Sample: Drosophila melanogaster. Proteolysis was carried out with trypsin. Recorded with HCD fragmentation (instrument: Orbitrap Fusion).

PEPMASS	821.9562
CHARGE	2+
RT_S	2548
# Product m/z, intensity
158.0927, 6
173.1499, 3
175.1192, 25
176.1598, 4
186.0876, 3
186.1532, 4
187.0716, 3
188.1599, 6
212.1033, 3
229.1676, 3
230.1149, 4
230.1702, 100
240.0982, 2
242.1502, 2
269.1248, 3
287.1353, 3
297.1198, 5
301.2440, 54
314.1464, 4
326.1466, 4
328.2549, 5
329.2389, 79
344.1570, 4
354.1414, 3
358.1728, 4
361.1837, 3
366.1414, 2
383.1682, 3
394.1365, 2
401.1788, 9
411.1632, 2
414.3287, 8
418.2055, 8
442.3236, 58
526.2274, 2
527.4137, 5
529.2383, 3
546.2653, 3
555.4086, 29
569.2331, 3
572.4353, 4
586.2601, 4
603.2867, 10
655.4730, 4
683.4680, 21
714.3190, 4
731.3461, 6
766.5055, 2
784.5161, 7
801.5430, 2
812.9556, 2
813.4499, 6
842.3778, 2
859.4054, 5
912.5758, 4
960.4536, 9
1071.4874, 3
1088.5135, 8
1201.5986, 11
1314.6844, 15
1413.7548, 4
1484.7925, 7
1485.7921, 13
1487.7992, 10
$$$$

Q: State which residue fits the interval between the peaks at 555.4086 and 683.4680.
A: The peaks are 128.0594 apart, matching glutamine (Q) with residue mass 128.0586.

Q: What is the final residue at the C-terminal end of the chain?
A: R = arginine.

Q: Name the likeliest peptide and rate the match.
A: [+229.1629]-VLLQTQQGQGGER, probability 99%

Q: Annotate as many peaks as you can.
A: [(158.0927, "y1-NH3"), (175.1192, "y1"), (186.0876, "internal QG"), (187.0716, "internal GE"), (212.1033, "internal QT-H2O"), (230.1149, "internal QT"), (230.1702, "tag ion"), (242.1502, "internal LQ"), (287.1353, "y2-NH3"), (301.2440, "a1"), (314.1464, "internal QQG"), (329.2389, "b1"), (344.1570, "y3-NH3"), (358.1728, "internal QTQ"), (361.1837, "y3"), (401.1788, "y4-NH3"), (414.3287, "a2"), (418.2055, "y4"), (442.3236, "b2"), (527.4137, "a3"), (529.2383, "y5-NH3"), (546.2653, "y5"), (555.4086, "b3"), (586.2601, "y6-NH3"), (603.2867, "y6"), (655.4730, "a4"), (683.4680, "b4"), (714.3190, "y7-NH3"), (731.3461, "y7"), (766.5055, "b5-H2O"), (784.5161, "b5"), (812.9556, "prec-H2O^2"), (813.4499, "prec-NH3^2"), (842.3778, "y8-NH3"), (859.4054, "y8"), (912.5758, "b6"), (960.4536, "y9"), (1071.4874, "y10-NH3"), (1088.5135, "y10"), (1201.5986, "y11"), (1314.6844, "y12")]